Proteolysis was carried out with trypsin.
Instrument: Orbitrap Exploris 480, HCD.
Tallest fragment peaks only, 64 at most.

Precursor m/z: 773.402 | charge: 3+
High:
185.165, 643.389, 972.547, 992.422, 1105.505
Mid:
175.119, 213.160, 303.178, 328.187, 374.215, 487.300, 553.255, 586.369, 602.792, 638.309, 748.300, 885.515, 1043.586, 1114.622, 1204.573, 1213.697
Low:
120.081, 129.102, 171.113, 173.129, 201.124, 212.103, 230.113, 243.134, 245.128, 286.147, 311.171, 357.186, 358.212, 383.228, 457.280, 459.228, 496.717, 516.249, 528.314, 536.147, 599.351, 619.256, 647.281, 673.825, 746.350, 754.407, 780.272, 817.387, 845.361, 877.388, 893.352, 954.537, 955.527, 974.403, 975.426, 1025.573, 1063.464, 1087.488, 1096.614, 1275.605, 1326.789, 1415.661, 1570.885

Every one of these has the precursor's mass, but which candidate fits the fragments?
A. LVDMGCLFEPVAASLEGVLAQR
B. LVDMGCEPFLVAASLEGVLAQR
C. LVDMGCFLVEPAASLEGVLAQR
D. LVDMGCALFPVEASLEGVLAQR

Which one? B, LVDMGCEPFLVAASLEGVLAQR. Per candidate, the matched b and y ions number 19 for A, 23 for B, 17 for C and 15 for D.

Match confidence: very strong, 99%
Identified fragments: 643.39 [y6+] | 972.55 [y9+] | 1105.51 [b10+] | 992.42 [b9+] | 185.17 [a2+] | 1043.59 [y10+] | 487.30 [y4+] | 1114.62 [y11+] | 374.22 [y3+] | 885.52 [y8+] | 328.19 [b3+] | 213.16 [b2+] | 586.37 [y5+] | 1204.57 [b11+] | 748.30 [b7+] | 303.18 [y2+] | 1213.70 [y12+] | 175.12 [y1+] | 358.21 [internal-PFL] | 212.10 [internal-AAS-H2O] | 173.13 [internal-SL-CO] | 457.28 [internal-PFLV] | 1096.61 [y11-H2O+] | 120.08 [F immonium] | 171.11 [internal-VA] | 201.12 [internal-SL] | 845.36 [b8+] | 243.13 [internal-LE] | 619.26 [b6+] | 1415.66 [b14-H2O+] | 1025.57 [y10-H2O+] | 599.35 [internal-PFLVAA] | 1087.49 [b10-H2O+] | 1275.61 [b12+] | 974.40 [b9-H2O+] | 955.53 [y9-NH3+] | 245.13 [internal-PF] | 954.54 [y9-H2O+] | 516.25 [b5+] | 230.11 [internal-AAS] | 357.19 [y3-NH3+] | 1570.89 [y15+] | 459.23 [b4+]